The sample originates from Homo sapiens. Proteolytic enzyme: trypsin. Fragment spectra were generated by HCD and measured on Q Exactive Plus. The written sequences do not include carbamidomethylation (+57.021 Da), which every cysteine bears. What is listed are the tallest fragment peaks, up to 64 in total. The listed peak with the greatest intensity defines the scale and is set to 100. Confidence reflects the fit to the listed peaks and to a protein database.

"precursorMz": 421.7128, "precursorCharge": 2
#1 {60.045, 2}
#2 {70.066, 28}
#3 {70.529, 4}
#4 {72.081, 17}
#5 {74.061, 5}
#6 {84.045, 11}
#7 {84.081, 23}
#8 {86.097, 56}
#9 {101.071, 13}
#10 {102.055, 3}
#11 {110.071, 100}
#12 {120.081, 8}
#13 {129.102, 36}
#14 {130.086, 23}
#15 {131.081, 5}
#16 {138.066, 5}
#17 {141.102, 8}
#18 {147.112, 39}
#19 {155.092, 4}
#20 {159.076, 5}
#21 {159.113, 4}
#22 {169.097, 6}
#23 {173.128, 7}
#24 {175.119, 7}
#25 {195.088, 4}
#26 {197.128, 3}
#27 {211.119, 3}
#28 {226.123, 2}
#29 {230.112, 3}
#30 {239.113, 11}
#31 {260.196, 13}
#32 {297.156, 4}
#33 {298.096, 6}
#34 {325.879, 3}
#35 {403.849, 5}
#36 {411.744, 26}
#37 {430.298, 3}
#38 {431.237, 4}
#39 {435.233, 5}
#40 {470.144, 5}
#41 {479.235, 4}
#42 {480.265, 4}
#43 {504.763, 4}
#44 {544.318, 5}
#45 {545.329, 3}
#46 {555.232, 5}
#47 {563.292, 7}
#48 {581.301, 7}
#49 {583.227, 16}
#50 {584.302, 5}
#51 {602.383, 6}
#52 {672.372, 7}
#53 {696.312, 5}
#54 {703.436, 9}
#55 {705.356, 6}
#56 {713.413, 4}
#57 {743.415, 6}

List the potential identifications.
HCN[Deamidated]GILK
Confidence in the match: 99%

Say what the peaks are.
110.07,immonium H
86.10,immonium L/I
147.11,y1
129.10,y1-H2O
130.09,y1-NH3
84.08,immonium K-NH3
583.23,b5
260.20,y2
705.36,y6
298.10,b2
696.31,b6
470.14,b4
555.23,a5
545.33,y5
430.30,y4

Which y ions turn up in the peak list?
y1, y2, y4, y5 and y6.